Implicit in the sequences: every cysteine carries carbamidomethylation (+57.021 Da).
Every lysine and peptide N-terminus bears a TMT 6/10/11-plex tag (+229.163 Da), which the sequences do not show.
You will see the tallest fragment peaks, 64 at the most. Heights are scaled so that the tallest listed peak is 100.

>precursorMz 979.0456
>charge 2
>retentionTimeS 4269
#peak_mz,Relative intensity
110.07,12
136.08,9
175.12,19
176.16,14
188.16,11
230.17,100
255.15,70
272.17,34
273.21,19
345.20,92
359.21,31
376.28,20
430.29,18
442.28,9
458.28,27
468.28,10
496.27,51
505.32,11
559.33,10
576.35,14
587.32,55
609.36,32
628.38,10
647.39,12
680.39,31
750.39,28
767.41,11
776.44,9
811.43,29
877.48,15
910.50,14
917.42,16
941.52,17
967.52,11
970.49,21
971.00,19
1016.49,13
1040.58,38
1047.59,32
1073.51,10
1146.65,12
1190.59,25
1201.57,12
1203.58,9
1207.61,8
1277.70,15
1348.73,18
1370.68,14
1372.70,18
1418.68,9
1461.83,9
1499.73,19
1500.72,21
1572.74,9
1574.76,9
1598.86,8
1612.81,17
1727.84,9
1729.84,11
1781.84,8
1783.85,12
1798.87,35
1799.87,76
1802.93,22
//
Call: EHLAMVGLTEAAEK [secure, 99%]
Mods: only the fixed ones; Elemental formula: C80[13C]8H147N19[15N]2O26S; Mass error: +0.5 ppm; Backbone bonds with an ion: 13 of 13; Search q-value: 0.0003; Neutral mass: 1956.077 Da; Residues the ladder does not order: none
Fragment annotation: 376.28 (y1), 505.32 (y2), 576.35 (y3), 647.39 (y4), 776.44 (y5), 877.48 (y6), 1047.59 (y8), 1146.65 (y9), 1277.70 (y10), 1348.73 (y11), 1461.83 (y12), 359.21 (b1), 496.27 (b2), 609.36 (b3), 680.39 (b4), 811.43 (b5), 910.50 (b6), 967.52 (b7), 559.33 (y3-NH3), 468.28 (a2), 110.07 (H immonium), 230.17 (intact tag)

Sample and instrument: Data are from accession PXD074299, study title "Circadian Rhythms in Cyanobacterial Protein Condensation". Source species: Synechococcus elongatus PCC 7942 = FACHB-805. The study asks how the circadian clock controls glycogen metabolism in the cyanobacterium Synechococcus elongatus PCC 7942, focusing on rhythmic condensation of glycogen synthase GlgA. Cells collected at dawn and dusk were separated into insoluble pellet and soluble supernatant fractions, and their proteomes were compared by TMT-labelled quantitative proteomics. Conditions of this sample: strain: PCC 7942; time: dawn; extract: insoluble pellet fraction. Digestion of the proteins employed trypsin. The mass spectrometer used was Orbitrap Fusion Lumos, with HCD as the fragmentation method.